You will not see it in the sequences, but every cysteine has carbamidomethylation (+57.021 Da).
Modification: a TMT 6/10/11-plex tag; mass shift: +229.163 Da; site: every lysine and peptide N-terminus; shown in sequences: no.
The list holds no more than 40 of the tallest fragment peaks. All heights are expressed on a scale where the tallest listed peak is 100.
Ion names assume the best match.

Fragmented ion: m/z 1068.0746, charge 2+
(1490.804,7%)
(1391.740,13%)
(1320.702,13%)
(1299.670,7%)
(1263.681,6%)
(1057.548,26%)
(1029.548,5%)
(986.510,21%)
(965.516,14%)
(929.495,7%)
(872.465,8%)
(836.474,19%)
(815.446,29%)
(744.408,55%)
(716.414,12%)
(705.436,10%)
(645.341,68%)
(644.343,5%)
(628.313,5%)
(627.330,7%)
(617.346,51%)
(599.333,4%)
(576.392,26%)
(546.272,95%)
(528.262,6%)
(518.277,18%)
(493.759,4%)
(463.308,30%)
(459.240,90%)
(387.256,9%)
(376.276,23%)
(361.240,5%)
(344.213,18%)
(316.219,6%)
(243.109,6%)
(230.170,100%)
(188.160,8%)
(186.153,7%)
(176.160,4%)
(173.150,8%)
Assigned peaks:
230.170 → cleaved tag
243.109 → internal AGGG
316.219 → a1
344.213 → b1
376.276 → y1
459.240 → b2
463.308 → y2
518.277 → a3
528.262 → b3-18
546.272 → b3
576.392 → y3
617.346 → a4
627.330 → b4-18
628.313 → b4-17
645.341 → b4
705.436 → y4
716.414 → a5
744.408 → b5
815.446 → b6
836.474 → y5
872.465 → b7
929.495 → b8
965.516 → y6
986.510 → b9
1029.548 → a10
1057.548 → b10
1263.681 → y10
1299.670 → b12
1320.702 → y11
1391.740 → y12
1490.804 → y13
Top hit: NDSVVAGGGAIEMELSK (confidence 99%)
Theoretical neutral mass: 2134.1346 Da; Matched intensity: 94%; Cleavages seen: 16 of 16; Organism: Homo sapiens; Observed mass: 2134.135 Da; Stretches of unproven order: none

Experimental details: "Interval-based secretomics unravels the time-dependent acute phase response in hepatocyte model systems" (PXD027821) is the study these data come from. Sample: Homo sapiens. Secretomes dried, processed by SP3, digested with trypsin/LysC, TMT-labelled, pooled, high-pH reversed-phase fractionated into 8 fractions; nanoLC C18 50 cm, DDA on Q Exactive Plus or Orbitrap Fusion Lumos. Experimental condition: material: secretome (cell culture supernatant). The protease used was trypsin.